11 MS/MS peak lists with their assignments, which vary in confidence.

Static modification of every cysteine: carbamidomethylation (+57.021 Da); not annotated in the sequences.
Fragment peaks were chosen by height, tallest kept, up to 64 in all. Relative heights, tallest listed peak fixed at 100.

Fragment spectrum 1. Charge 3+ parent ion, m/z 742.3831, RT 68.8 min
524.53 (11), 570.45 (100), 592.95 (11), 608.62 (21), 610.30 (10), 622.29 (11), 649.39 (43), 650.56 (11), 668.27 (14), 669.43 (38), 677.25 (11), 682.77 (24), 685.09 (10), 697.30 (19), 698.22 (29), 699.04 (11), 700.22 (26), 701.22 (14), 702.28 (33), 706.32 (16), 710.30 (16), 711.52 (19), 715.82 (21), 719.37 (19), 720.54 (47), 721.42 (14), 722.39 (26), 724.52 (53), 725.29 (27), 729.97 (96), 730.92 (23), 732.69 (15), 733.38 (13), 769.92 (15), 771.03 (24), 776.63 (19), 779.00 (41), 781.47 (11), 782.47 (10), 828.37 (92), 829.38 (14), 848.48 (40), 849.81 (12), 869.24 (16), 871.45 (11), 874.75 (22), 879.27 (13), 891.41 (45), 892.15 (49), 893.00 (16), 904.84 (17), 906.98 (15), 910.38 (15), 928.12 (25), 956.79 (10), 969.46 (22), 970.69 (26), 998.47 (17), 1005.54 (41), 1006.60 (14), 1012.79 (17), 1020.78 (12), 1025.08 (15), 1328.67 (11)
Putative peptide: DLSIWDVVSQNWIVPSPGGR (strong, 90%)
Precursor error: -0.1 ppm
Cleavages seen: 4 of 19
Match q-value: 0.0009
Interpreted peaks: 570.45 -> y_6, 669.43 -> y_7, 649.39 -> y_12²⁺, 722.39 -> b_12²⁺, 779.00 -> b_13²⁺, 828.37 -> b_14²⁺, 910.38 -> b_8-H2O, 769.92 -> b_13-H2O²⁺

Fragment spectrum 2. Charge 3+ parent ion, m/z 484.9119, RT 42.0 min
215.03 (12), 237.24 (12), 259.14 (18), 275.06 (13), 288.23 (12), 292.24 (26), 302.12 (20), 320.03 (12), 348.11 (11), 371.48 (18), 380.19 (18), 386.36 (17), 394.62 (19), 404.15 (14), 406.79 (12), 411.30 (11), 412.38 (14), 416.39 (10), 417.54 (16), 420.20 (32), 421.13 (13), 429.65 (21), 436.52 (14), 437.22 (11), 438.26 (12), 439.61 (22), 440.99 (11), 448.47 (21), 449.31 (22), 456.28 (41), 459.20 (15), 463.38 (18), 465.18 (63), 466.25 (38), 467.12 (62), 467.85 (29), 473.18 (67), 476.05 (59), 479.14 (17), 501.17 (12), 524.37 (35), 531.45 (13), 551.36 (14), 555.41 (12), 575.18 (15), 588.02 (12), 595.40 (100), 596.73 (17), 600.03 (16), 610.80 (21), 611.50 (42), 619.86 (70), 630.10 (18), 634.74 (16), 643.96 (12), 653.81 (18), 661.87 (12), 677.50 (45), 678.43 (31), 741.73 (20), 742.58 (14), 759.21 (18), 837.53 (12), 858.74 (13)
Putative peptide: DVNTAEEVATYIK (very strong, 99%)
Precursor error: -0.4 ppm
Cleavages seen: 7 of 12
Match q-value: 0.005
Interpreted peaks: 524.37 -> y_4, 595.40 -> y_5, 412.38 -> y_7²⁺, 619.86 -> y_11²⁺, 215.03 -> b_2, 501.17 -> b_5, 759.21 -> b_7, 380.19 -> b_7²⁺, 429.65 -> b_8²⁺, 465.18 -> b_9²⁺, 653.81 -> b_12²⁺, 456.28 -> b_9-H2O²⁺, 479.14 -> p-H2O³⁺

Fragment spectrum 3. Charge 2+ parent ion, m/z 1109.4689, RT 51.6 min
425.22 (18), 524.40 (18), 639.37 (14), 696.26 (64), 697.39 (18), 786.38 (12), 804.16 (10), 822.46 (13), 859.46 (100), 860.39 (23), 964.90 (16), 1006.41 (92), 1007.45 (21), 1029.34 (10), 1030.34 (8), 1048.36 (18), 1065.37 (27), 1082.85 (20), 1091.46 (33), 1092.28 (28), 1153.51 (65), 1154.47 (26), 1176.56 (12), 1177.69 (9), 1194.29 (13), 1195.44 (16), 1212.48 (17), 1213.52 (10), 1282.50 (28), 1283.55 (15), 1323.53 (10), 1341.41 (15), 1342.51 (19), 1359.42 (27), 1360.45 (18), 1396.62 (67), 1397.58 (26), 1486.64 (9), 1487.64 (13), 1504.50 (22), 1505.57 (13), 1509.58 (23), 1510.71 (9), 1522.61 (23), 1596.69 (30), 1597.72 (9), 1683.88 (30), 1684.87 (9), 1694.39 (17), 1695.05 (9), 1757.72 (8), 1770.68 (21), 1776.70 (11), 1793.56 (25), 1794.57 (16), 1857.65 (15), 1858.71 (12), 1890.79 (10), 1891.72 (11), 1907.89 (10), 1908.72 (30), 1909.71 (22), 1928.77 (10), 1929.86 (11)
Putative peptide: CEASSSSLNEFFYGDVDYK (very strong, 99%)
Precursor error: +1.1 ppm
Cleavages seen: 15 of 18
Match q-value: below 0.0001
Interpreted peaks: 425.22 -> y_3, 639.37 -> y_5, 696.26 -> y_6, 859.46 -> y_7, 1006.41 -> y_8, 1153.51 -> y_9, 1282.50 -> y_10, 1396.62 -> y_11, 1509.58 -> y_12, 1596.69 -> y_13, 1770.68 -> y_15, 1857.65 -> y_16, 1928.77 -> y_17, 964.90 -> y_17²⁺, 1029.34 -> y_18²⁺, 1065.37 -> b_10, 1212.48 -> b_11, 1359.42 -> b_12, 1522.61 -> b_13, 1793.56 -> b_16, 1908.72 -> b_17, 1048.36 -> b_10-NH3, 1195.44 -> b_11-NH3, 1341.41 -> b_12-H2O, 1342.51 -> b_12-NH3, 1504.50 -> b_13-H2O, 1776.70 -> b_16-NH3, 1890.79 -> b_17-H2O, 697.39 -> y_6 iso1, 860.39 -> y_7 iso1, 1007.45 -> y_8 iso1, 1154.47 -> y_9 iso1, 1213.52 -> b_11 iso1, 1283.55 -> y_10 iso1, 1360.45 -> b_12 iso1, 1397.58 -> y_11 iso1, 1510.71 -> y_12 iso1, 1597.72 -> y_13 iso1, 1794.57 -> b_16 iso1, 1858.71 -> y_16 iso1, 1909.71 -> b_17 iso1, 1929.86 -> y_17 iso1

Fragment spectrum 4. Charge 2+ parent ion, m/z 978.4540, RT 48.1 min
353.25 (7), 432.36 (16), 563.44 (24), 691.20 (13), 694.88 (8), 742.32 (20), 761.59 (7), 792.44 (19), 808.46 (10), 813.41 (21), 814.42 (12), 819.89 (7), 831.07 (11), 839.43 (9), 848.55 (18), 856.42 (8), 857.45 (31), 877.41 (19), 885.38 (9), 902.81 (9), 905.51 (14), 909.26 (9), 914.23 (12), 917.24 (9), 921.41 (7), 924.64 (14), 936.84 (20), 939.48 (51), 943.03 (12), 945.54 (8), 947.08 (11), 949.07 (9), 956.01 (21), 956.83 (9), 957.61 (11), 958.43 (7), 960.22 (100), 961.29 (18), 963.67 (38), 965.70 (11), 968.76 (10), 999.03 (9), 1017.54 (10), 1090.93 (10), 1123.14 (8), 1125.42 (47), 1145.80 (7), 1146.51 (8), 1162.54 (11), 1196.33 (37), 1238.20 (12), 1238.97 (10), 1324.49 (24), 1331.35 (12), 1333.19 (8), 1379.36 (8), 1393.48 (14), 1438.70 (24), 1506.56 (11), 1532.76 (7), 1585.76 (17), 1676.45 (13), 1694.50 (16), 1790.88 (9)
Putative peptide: EIQFNQAWM[+15.9949]TQMGIDK (very strong, 99%)
Precursor error: +0.9 ppm
Cleavages seen: 12 of 15
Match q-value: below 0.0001
Interpreted peaks: 432.36 -> y_4, 691.20 -> y_6, 792.44 -> y_7, 939.48 -> y_8, 1125.42 -> y_9, 1196.33 -> y_10, 1324.49 -> y_11, 1438.70 -> y_12, 1585.76 -> y_13, 857.45 -> y_14²⁺, 914.23 -> y_15²⁺, 1017.54 -> b_8, 1393.48 -> b_11, 921.41 -> y_8-H2O, 848.55 -> y_14-H2O²⁺, 353.25 -> b_3-H2O, 742.32 -> b_6-H2O, 813.41 -> b_7-H2O, 1146.51 -> b_9-H2O, 1506.56 -> b_12-H2O, 563.44 -> y_5 or y_9²⁺

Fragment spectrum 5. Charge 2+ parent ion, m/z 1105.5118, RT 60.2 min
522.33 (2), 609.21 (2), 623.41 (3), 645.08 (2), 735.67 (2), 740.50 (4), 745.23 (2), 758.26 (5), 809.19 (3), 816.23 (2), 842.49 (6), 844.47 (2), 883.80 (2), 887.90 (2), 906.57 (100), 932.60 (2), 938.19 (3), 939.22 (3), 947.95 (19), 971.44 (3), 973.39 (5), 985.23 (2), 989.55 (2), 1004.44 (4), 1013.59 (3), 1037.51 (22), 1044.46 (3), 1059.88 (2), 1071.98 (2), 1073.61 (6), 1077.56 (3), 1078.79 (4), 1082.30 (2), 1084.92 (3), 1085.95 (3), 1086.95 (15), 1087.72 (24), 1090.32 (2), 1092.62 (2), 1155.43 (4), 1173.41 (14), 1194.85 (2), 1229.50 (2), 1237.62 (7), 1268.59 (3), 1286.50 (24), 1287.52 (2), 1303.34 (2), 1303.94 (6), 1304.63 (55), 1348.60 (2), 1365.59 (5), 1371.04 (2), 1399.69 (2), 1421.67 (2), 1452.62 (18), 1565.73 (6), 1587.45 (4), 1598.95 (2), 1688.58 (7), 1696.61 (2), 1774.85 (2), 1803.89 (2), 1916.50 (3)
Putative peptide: SDLPTMLSQEAMPWTDIM[+15.9949]K (very strong, 99%)
Precursor error: -0.7 ppm
Cleavages seen: 11 of 18
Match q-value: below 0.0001
Interpreted peaks: 522.33 -> y_4, 623.41 -> y_5, 809.19 -> y_6, 906.57 -> y_7, 1037.51 -> y_8, 1237.62 -> y_10, 1365.59 -> y_11, 1452.62 -> y_12, 1565.73 -> y_13, 947.95 -> y_16²⁺, 1004.44 -> y_17²⁺, 758.26 -> b_7, 973.39 -> b_9, 1173.41 -> b_11, 1304.63 -> b_12, 1688.58 -> b_15, 740.50 -> b_7-H2O, 1155.43 -> b_11-H2O, 1286.50 -> b_12-H2O

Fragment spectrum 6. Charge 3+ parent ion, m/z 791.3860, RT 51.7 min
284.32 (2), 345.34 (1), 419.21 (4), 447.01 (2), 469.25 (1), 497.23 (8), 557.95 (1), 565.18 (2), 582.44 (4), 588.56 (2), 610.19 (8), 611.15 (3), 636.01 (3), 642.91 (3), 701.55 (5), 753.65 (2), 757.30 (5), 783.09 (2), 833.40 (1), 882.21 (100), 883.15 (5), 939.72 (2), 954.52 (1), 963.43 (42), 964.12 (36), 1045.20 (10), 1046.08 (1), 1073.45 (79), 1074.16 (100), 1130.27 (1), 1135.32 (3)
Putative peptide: LIGYYPTYMRPPYFDYNAK (very strong, 99%)
Precursor error: +0.6 ppm
Cleavages seen: 7 of 18
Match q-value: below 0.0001
Interpreted peaks: 757.30 -> y_6, 636.01 -> y_10²⁺, 701.55 -> y_11²⁺, 783.09 -> y_12²⁺, 963.43 -> y_15²⁺, 642.91 -> y_15³⁺, 1045.20 -> y_16²⁺, 1073.45 -> y_17²⁺, 447.01 -> b_4, 419.21 -> a_4, 882.21 -> y_14²⁺ or b_14²⁺

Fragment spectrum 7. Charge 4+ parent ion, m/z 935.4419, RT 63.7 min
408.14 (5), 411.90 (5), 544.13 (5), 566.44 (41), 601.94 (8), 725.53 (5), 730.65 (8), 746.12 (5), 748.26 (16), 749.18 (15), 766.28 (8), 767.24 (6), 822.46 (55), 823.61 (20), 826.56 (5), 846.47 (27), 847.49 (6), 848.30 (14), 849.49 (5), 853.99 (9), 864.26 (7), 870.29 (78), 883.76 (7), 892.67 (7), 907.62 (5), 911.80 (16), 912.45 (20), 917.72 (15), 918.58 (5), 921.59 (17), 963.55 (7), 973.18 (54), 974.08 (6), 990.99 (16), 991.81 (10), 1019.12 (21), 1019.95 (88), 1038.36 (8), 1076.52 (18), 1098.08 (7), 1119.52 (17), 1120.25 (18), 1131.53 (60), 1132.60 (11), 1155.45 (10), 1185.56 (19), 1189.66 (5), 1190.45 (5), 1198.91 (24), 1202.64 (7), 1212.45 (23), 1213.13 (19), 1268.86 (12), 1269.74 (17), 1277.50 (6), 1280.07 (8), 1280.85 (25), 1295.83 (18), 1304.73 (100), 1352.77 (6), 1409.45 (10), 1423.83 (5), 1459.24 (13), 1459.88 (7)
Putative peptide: ELHADAAQYADPEWNSEFYDAIAPLVPNYVTTK (strong, 90%)
Precursor error: -3.8 ppm
Cleavages seen: 8 of 32
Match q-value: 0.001
Interpreted peaks: 725.53 -> y_6, 822.46 -> y_7, 411.90 -> y_7²⁺, 921.59 -> y_8, 1131.53 -> y_10, 1202.64 -> y_11, 601.94 -> y_11²⁺, 1185.56 -> b_11, 1119.52 -> b_19²⁺, 1212.45 -> b_21²⁺, 1304.73 -> b_23²⁺, 1459.24 -> b_26²⁺, 1295.83 -> b_23-H2O²⁺, 566.44 -> b_5 or y_10²⁺, 1268.86 -> y_22-H2O²⁺ or b_22²⁺, 823.61 -> y_7 iso1, 1132.60 -> y_10 iso1

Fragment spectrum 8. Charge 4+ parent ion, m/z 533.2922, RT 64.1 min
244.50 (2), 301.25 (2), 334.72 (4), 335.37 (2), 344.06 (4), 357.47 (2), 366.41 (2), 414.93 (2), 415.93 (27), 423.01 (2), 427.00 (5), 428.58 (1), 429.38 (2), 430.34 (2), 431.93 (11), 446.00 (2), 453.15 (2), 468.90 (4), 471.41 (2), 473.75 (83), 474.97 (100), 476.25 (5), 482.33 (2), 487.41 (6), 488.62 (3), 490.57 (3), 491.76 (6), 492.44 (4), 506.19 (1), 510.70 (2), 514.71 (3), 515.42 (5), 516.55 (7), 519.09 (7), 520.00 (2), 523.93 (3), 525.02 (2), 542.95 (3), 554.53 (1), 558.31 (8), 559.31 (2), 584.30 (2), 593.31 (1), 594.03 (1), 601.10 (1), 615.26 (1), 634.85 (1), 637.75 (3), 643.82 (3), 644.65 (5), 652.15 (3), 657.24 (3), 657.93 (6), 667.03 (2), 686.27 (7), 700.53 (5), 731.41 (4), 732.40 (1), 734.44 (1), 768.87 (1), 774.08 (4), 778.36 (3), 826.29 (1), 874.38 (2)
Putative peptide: SAAAAVLFLTDITGIQAPENK (strong, 90%)
Precursor error: +1.3 ppm
Cleavages seen: 7 of 20
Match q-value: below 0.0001
Interpreted peaks: 487.41 -> y_4, 558.31 -> y_5, 686.27 -> y_6, 643.82 -> y_12²⁺, 700.53 -> y_13²⁺, 774.08 -> y_14²⁺, 731.41 -> b_8, 473.75 -> b_10²⁺, 559.31 -> y_5 iso1, 732.40 -> b_8 iso1

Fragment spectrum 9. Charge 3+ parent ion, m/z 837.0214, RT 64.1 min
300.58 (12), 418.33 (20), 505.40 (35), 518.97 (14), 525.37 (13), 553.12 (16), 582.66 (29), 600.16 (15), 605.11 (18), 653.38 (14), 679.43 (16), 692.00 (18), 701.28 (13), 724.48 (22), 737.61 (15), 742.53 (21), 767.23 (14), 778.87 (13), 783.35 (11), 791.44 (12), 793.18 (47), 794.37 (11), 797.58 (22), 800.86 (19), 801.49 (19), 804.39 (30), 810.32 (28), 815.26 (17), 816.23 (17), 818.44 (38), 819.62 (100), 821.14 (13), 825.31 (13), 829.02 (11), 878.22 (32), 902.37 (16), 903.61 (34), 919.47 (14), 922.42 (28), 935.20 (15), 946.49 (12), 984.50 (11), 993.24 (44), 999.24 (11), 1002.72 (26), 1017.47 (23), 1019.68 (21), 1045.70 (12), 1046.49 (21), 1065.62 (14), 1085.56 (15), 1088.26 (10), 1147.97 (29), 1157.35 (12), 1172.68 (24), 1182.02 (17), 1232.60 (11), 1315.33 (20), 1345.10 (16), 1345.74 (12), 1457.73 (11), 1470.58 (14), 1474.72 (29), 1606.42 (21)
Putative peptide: [-17.0265]-QGVQEFDDSWGLM[+15.9949]NPDWSGWR (strong, 90%)
Precursor error: -0.7 ppm
Cleavages seen: 9 of 20
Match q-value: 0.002
Interpreted peaks: 418.33 -> y_3, 505.40 -> y_4, 903.61 -> y_7, 1017.47 -> y_8, 919.47 -> y_15²⁺, 993.24 -> y_16²⁺, 525.37 -> b_5, 902.37 -> b_8, 1232.60 -> b_11, 1345.74 -> b_12, 1046.49 -> b_18²⁺, 1474.72 -> b_13-H2O

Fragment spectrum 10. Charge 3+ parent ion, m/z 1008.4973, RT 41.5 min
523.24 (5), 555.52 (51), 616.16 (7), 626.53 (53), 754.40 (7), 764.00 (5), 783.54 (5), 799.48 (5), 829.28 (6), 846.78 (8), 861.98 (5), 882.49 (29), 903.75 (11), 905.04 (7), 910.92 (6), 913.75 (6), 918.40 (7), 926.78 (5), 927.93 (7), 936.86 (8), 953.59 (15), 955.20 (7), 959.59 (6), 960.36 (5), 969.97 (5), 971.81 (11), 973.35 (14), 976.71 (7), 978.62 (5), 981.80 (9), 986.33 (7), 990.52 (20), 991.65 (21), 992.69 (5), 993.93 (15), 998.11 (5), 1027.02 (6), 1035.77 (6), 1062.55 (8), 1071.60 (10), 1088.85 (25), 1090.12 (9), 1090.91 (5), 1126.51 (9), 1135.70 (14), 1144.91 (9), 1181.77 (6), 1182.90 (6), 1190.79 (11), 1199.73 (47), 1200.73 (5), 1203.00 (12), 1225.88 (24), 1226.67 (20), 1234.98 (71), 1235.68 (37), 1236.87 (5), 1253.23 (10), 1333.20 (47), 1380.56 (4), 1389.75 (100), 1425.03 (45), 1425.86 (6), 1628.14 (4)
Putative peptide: TDACYATVSIGDAADKTTASAAQQAPVIAR (strong, 90%)
Precursor error: +1.2 ppm
Cleavages seen: 11 of 29
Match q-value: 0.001
Interpreted peaks: 555.52 -> y_5, 626.53 -> y_6, 754.40 -> y_7, 953.59 -> y_9, 1628.14 -> y_16, 971.81 -> y_20²⁺, 936.86 -> y_28³⁺, 783.54 -> b_7, 1135.70 -> b_23²⁺, 1199.73 -> b_24²⁺, 1234.98 -> b_25²⁺, 1333.20 -> b_27²⁺, 1389.75 -> b_28²⁺, 1425.03 -> b_29²⁺, 861.98 -> b_17-H2O²⁺, 991.65 -> b_20-H2O²⁺, 1027.02 -> b_21-H2O²⁺, 1190.79 -> b_24-H2O²⁺, 882.49 -> b_8 or y_8, 1062.55 -> b_22-H2O²⁺ or y_22-H2O²⁺, 1071.60 -> b_22²⁺ or y_22²⁺

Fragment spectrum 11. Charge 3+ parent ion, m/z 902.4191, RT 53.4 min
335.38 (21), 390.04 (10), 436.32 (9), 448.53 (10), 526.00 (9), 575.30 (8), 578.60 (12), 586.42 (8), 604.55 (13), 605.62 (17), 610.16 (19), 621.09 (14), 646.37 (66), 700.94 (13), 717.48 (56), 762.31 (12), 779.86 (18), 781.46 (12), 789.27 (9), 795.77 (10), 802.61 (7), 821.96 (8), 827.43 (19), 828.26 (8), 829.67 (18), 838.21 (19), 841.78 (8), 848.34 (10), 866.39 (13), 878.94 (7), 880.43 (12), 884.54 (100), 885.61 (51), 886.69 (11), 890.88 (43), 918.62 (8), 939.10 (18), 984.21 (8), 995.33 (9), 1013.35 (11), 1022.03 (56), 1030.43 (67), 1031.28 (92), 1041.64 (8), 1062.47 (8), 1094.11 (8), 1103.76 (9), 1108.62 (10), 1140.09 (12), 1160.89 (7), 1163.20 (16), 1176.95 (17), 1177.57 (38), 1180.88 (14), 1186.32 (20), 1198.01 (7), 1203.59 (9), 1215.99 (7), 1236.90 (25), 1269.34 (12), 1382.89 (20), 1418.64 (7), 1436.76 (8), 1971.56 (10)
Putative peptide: QM[+15.9949]SFDGGAGASMIIFEESNAPTLTSK (moderate, 75%) or QMSFDGGAGASM[+15.9949]IIFEESNAPTLTSK (very weak, 10%)
These differ only in where the modification sits.
Interpreted peaks, assuming the first: 335.38 -> y_3, 448.53 -> y_4, 646.37 -> y_6, 717.48 -> y_7, 918.62 -> y_9, 1436.76 -> y_13, 884.54 -> y_16²⁺, 984.21 -> y_19²⁺, 1215.99 -> y_24²⁺, 1382.89 -> b_14, 995.33 -> b_19²⁺, 1030.43 -> b_20²⁺, 1186.32 -> b_23²⁺, 1236.90 -> b_24²⁺, 1163.20 -> y_23-H2O²⁺

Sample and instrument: The biological source of the sample is Verticillium longisporum. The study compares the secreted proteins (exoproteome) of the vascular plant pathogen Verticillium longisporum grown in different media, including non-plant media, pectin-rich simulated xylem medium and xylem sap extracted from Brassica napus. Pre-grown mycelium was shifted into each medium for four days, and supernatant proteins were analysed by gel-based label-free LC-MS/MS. Sample details: strain: Vl43; material: culture supernatant (exoproteome); medium: simulated xylem medium; time: 4 days in test medium after 4 days pre-culture. Protein digestion was performed with trypsin. Note that the data were acquired on LTQ Orbitrap Velos with CID fragmentation. Fragment tolerance: 0.5 m/z.